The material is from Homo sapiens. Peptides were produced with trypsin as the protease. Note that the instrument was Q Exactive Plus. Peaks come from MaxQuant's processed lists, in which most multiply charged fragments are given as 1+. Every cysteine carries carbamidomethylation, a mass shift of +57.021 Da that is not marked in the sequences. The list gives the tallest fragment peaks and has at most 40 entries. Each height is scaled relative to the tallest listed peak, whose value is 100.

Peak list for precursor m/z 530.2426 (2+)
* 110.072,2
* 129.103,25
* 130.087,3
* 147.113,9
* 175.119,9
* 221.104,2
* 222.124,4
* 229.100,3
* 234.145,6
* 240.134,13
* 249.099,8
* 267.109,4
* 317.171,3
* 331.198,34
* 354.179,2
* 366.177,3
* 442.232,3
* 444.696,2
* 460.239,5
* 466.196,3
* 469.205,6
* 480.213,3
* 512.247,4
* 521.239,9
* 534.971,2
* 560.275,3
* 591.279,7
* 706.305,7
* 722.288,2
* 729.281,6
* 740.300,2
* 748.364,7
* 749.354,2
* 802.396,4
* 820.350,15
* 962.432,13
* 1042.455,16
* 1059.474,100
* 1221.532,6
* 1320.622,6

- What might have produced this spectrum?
    [Gln->pyro-Glu]-QKNDMEPSK [99%]

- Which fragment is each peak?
  129.103 = y(1)-18 | 130.087 = y(1)-17 | 147.113 = y(1) | 222.124 = b(2)-18 | 234.145 = y(2) | 240.134 = b(2) | 331.198 = y(3) | 354.179 = b(3) | 442.232 = y(4)-18 | 460.239 = y(4) | 469.205 = b(4) | 521.239 = p-18^2 | 591.279 = y(5) | 706.305 = y(6) | 729.281 = b(6) | 820.350 = y(7) | 1059.474 = p

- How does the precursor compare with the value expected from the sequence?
  theoretical_mz=530.2424; error=+0.4 ppm.

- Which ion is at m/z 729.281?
  You are looking at b(6) at m/z 729.281, which corresponds to the first 6 residues (QKNDME), charge 1+.